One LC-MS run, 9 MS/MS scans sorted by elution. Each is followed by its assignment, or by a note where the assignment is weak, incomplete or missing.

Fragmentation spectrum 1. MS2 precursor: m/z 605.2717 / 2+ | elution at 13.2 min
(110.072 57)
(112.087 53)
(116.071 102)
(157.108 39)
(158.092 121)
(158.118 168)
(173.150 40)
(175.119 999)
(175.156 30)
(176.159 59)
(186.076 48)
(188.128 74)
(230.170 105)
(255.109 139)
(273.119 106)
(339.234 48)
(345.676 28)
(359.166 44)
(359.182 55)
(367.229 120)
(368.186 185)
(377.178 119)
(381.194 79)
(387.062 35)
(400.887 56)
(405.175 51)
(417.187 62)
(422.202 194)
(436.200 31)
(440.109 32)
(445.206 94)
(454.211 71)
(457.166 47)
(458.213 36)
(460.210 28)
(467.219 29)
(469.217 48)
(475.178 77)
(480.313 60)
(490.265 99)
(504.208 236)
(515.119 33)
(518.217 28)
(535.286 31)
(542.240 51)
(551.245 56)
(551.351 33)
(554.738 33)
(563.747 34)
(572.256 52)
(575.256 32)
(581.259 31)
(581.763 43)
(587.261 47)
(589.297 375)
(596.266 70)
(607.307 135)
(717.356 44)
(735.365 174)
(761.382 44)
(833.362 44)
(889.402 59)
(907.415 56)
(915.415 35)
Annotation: 175.12: y1 +R | 377.18: y3 +SD | 367.23: b1 +(+229.16)-H | 480.31: b2 +I | 551.35: b3 +A | 833.36: b5 +E(+37.95)D | 417.19: b5^2 | 518.22: b7^2 +SD | 157.11: y1-H2O | 158.09: y1-NH3 | 273.12: y2-NH3 | 359.17: y3-H2O | 475.18: y4-NH3 | 339.23: a1 | 596.27: prec-H2O^2 | 110.07: imm. H | 112.09: imm. R-NH3 | 230.17: cleaved tag
First choice: (+229.16)-HIAEDSDR with a calcium ion in place of two protons (+37.947 Da); the site is not settled (90%)
Source protein: Tropomyosin beta chain (Tpm2, P58774)

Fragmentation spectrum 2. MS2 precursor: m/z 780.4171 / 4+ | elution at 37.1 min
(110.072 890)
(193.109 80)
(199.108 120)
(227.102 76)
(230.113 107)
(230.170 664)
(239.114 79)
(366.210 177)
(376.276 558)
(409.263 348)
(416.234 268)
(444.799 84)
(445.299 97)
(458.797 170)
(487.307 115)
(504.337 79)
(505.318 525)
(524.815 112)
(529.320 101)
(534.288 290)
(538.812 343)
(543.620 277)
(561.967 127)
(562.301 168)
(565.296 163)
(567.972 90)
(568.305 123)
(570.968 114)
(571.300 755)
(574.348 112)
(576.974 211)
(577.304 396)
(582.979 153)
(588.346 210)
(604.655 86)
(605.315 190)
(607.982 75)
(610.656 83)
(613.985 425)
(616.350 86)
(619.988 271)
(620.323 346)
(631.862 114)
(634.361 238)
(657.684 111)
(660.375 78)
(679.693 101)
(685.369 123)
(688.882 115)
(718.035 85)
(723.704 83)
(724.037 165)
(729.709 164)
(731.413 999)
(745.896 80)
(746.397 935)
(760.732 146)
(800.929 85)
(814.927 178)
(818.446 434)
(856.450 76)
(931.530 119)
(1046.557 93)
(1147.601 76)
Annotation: 376.28: y1 +K(+229.16) | 505.32: y2 +E | 634.36: y3 +E | 731.41: y4 +P | 366.21: y4^2 | 818.45: y5 +S | 931.53: y6 +L | 1046.56: y7 +D | 1147.60: y8 +T | 409.26: b3^2 +(+229.16)-TK(+229.16)E | 458.80: b4^2 +V | 538.81: b5^2 +C(+57.02) | 588.35: b6^2 +V | 631.86: b7^2 +S | 660.38: b8^2 +G | 688.88: b9^2 +G | 746.40: b10^2 +D | 814.93: b11^2 +H | 543.62: b11^3 | 577.30: b12^3 +T | 619.99: b13^3 +Q | 657.68: b14^3 +L | 729.71: b16^3 +TD | 487.31: y2-H2O | 616.35: y3-H2O | 565.30: y8-H2O^2 | 856.45: b12-H2O^2 | 199.11: internal PE-CO | 227.10: internal PE | 230.11: internal TQ | 239.11: internal HT | 110.07: imm. H | 230.17: cleaved tag | 620.32: b13^3+i
First choice: (+229.16)-TK(+229.16)EVC(+57.02)VSGGDHTQLTDLSPEEK(+229.16) via the M+1 peak (99%)
Explained intensity: 67%
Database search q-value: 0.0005
Source protein: A-kinase anchor protein 12 (Akap12, Q9WTQ5)
Order not shown by the fragments: T1-E3

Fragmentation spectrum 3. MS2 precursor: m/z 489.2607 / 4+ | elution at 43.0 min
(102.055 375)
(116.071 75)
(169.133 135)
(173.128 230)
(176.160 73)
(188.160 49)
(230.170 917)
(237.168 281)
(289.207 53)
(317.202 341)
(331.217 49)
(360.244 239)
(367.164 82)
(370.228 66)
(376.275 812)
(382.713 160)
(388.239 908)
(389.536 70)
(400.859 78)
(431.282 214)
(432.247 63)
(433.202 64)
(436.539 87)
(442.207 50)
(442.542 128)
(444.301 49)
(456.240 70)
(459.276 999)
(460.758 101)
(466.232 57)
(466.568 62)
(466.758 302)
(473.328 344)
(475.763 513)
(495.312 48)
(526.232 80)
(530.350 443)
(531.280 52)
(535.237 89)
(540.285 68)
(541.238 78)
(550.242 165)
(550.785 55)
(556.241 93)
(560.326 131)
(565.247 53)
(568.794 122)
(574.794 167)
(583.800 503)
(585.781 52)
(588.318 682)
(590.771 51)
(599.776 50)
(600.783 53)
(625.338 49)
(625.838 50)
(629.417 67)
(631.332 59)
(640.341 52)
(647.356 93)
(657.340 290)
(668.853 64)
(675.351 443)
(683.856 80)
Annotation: none
First choice: not identified

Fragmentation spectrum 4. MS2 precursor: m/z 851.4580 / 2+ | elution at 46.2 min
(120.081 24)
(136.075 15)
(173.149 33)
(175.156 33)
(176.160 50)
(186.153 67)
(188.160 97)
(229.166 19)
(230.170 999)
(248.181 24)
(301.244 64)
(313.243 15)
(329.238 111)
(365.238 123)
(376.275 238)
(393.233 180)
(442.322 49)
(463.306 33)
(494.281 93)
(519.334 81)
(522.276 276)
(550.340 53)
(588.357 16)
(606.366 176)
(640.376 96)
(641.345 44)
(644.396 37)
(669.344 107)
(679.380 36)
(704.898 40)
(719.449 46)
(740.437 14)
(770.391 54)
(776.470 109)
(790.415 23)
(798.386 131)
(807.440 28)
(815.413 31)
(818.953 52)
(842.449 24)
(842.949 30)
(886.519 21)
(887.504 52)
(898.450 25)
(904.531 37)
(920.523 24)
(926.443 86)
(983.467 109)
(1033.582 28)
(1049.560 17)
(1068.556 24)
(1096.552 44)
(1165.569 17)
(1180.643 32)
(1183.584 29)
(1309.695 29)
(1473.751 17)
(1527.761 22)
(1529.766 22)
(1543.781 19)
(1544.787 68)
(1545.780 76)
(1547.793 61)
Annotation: 376.28: y1 +K(+229.16) | 519.33: y2 +E(+14.02) | 606.37: y3 +S | 719.45: y4 +L | 776.47: y5 +G | 904.53: y6 +Q | 1180.64: y8 +FE | 393.23: b1 +(+229.16)-Y | 522.28: b2 +E | 669.34: b3 +F | 798.39: b4 +E | 926.44: b5 +Q | 983.47: b6 +G | 1096.55: b7 +L | 1183.58: b8 +S | 588.36: y3-H2O | 886.52: y6-H2O | 887.50: y6-NH3 | 1165.57: b8-H2O | 365.24: a1 | 494.28: a2 | 641.35: a3 | 770.39: a4 | 898.45: a5 | 1068.56: a7 | 842.45: prec-H2O^2 | 842.95: prec-NH3^2 | 120.08: imm. F | 136.08: imm. Y | 230.17: cleaved tag
First choice: (+229.16)-YEFEQGLSE(+14.02)K(+229.16) (90%)
Explained intensity: 70%
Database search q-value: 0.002
Source protein: MICOS complex subunit Mic60 (Immt, Q8CAQ8)
Order not shown by the fragments: none

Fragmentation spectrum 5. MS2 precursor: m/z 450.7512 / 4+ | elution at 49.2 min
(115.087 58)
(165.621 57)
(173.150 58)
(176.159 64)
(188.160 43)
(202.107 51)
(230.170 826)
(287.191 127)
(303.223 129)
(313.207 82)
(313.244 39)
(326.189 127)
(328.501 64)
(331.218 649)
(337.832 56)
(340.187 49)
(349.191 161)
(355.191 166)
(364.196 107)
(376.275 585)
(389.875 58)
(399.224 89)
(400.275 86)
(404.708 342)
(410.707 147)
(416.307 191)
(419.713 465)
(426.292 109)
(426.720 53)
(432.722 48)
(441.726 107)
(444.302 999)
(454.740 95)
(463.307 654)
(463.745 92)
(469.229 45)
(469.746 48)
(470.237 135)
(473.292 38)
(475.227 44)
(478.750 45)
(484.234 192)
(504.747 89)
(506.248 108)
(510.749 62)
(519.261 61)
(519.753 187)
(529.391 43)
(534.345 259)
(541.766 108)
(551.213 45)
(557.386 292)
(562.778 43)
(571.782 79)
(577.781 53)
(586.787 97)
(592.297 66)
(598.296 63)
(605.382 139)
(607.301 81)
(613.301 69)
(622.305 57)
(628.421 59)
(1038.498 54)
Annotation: 376.28: y1 +K(+229.16) | 463.31: y2 +S | 534.35: y3 +A | 605.38: y4 +A | 478.75: y7^2 +E(+37.96)AI | 586.79: y9^2 +SE | 622.31: y10^2 +A | 331.22: b1 +(+229.16)-T | 444.30: b2 +L | 557.39: b3 +L | 628.42: b4 +A | 469.75: y7-H2O^2 | 470.24: y7-NH3^2 | 577.78: y9-H2O^2 | 613.30: y10-H2O^2 | 426.29: b2-H2O | 303.22: a1 | 416.31: a2 | 529.39: a3 | 230.17: cleaved tag
First choice: (+229.16)-TLLASEEAIAASK(+229.16), carrying a potassium ion in place of a proton (+37.956 Da) at an undetermined site (90%)
Source protein: Myomesin-1 (Myom1, Q62234)

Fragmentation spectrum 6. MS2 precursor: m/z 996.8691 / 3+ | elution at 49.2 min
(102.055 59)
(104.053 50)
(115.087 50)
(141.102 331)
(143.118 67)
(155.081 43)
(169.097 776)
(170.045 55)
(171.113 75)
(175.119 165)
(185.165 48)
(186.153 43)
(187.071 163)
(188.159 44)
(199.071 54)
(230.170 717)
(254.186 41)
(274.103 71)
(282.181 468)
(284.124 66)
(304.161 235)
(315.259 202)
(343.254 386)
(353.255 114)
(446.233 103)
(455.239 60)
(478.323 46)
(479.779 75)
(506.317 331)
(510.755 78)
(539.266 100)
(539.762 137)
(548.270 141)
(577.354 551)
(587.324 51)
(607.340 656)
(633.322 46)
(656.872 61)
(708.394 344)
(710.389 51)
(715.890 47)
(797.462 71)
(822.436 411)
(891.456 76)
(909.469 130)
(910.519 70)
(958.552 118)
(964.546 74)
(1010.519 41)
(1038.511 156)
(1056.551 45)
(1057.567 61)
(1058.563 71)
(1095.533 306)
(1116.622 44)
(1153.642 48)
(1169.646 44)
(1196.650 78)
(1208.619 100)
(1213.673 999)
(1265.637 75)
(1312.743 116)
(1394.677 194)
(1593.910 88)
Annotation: 175.12: y1 +R | 304.16: y2 +E | 958.55: y6 | 479.78: y6^2 | 1116.62: y8 +GT | 1213.67: y9 +P | 607.34: y9^2 | 1312.74: y10 +V | 656.87: y10^2 | 1593.91: y13 +PAL | 797.46: y13^2 | 343.25: b1 +(+229.16)-I | 506.32: b2 +Y | 577.35: b3 +A | 708.39: b4 +M | 822.44: b5 +N | 909.47: b6 +S | 1038.51: b7 +E | 1095.53: b8 +G | 1208.62: b9 +L | 1265.64: b10 +G | 1394.68: b11 +E | 1196.65: y9-NH3 | 891.46: b6-H2O | 315.26: a1 | 478.32: a2 | 1010.52: a7 | 141.10: internal PA-CO | 143.12: internal GL-CO | 155.08: internal PG | 169.10: internal PA | 171.11: internal GL | 187.07: internal EG | 274.10: internal SEG | 282.18: internal PAL | 284.12: internal GEP | 102.06: imm. E | 104.05: imm. M | 230.17: cleaved tag
First choice: (+229.16)-IYAMNSEGLGEPALVPGTPK(+229.16)AEER via the M+1 peak (99%)
Explained intensity: 84%
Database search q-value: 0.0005
Source protein: Titin (Ttn, A2ASS6)
Order not shown by the fragments: P12-L14, G17-T18, P19-E22

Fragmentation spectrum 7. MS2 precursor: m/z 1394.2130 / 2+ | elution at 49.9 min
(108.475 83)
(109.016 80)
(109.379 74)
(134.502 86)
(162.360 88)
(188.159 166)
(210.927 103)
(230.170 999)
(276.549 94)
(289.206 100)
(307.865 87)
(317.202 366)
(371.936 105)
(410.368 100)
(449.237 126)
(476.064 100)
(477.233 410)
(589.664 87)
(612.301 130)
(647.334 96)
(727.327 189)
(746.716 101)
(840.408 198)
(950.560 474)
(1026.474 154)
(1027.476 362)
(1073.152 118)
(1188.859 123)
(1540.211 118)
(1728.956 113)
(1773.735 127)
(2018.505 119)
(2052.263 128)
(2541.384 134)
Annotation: 950.56: y6 | 317.20: b1 +(+229.16)-S | 477.23: b2 +C(+57.02) | 727.33: b4 +YS | 840.41: b5 +L | 1026.47: b7 +AD | 289.21: a1 | 449.24: a2 | 612.30: a3 | 230.17: cleaved tag | 1027.48: b7+i
First choice: (+229.16)-SC(+57.02)YSLADQLELNPDFSRPSK(+229.16) via the M+2 peak (70%); or (+229.16)-SC(+57.02)YSLADQ(+0.98)LELNPDFSRPSK(+229.16) via the M+1 peak (10%); or another sequence or form (20%)
The 1 Da shift has two readings: isotope or deamidation.

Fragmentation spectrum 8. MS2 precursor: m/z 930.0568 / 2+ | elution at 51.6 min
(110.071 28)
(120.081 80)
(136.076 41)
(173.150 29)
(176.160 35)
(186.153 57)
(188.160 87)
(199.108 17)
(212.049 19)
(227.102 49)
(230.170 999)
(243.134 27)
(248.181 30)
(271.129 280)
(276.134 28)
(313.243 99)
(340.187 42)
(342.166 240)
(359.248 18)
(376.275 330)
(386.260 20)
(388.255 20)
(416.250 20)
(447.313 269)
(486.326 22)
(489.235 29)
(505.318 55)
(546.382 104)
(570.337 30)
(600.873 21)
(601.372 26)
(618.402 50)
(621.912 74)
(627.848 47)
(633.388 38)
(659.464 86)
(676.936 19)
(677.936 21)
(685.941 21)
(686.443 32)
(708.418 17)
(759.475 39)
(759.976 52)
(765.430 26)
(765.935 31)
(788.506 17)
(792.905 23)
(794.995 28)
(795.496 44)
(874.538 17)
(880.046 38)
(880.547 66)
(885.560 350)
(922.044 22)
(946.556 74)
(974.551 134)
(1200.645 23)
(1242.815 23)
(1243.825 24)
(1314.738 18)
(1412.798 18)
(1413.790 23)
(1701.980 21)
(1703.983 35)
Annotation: 376.28: y1 +K(+229.16) | 447.31: y2 +A | 546.38: y3 +V | 659.46: y4 +I | 788.51: y5 +E | 885.56: y6 +P | 974.55: b6 | 1200.65: b8 +PE | 1412.80: b10 +IV | 359.25: y1-NH3 | 946.56: a6 | 340.19: internal PEI | 120.08: imm. F | 230.17: cleaved tag | 1413.79: b10+i
First choice: (+229.16)-GIAFQK(+100.02)PEIVAK(+229.16) (85%); or another sequence or form (15%)
Explained intensity: 55%
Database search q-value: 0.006
Source protein: Laminin subunit alpha-2 (Lama2, Q60675)
Order not shown by the fragments: G1-K6

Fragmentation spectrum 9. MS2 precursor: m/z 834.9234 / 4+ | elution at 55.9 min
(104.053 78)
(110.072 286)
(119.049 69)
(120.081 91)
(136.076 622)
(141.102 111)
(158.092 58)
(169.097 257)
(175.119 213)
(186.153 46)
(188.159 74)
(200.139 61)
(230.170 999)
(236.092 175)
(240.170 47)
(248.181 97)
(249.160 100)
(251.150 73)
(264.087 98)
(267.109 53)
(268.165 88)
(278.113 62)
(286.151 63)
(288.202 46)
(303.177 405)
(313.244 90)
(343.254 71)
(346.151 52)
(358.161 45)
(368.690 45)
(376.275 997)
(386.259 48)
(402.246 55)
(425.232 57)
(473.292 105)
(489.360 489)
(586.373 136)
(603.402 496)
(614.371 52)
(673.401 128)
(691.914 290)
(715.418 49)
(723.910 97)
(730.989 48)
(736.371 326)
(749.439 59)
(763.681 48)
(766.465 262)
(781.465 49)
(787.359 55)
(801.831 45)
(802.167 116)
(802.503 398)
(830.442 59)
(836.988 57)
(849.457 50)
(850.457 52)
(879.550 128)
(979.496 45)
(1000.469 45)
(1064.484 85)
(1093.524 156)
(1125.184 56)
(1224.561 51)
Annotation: 376.28: y1 +K(+229.16) | 489.36: y2 +L | 603.40: y3 +N | 766.47: y4 +Y | 879.55: y5 +L | 736.37: b3 +(+229.16)-YDK(+100.02) | 368.69: b3^2 | 849.46: b4 +I | 425.23: b4^2 | 1093.52: b6 +ED | 1224.56: b7 +M | 730.99: b15^3 | 586.37: y3-NH3 | 749.44: y4-NH3 | 141.10: internal PA-CO | 169.10: internal PA | 251.15: internal HL | 267.11: internal HE | 268.17: internal PAV | 278.11: internal YN | 358.16: internal IED | 104.05: imm. M | 110.07: imm. H | 136.08: imm. Y | 230.17: cleaved tag | 850.46: b4+i
First choice: (+229.16)-YDK(+100.02)IEDMAM(+15.99)MTHLHEPAVLYNLK(+229.16) (40%); or (+229.16)-YDK(+100.02)IEDMAMM(+15.99)THLHEPAVLYNLK(+229.16) (35%); or (+229.16)-YDK(+100.02)IEDM(+15.99)AMMTHLHEPAVLYNLK(+229.16) (5%); or another sequence or form (20%)
Positional isomers that this scan does not fully resolve.

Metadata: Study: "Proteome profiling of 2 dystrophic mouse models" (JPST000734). The sample under study is from Mus musculus. Experimental condition: strain: C57BL/6 background; material: tibialis anterior muscle; health: mixed: healthy and Duchenne muscular dystrophy models; multiplexed genotypes: wild type, mdx, mdx52 (3 mice each); fraction: IEF fraction 50. Protease for the digest: trypsin. The instrument in this experiment was Q Exactive; ions were fragmented by HCD.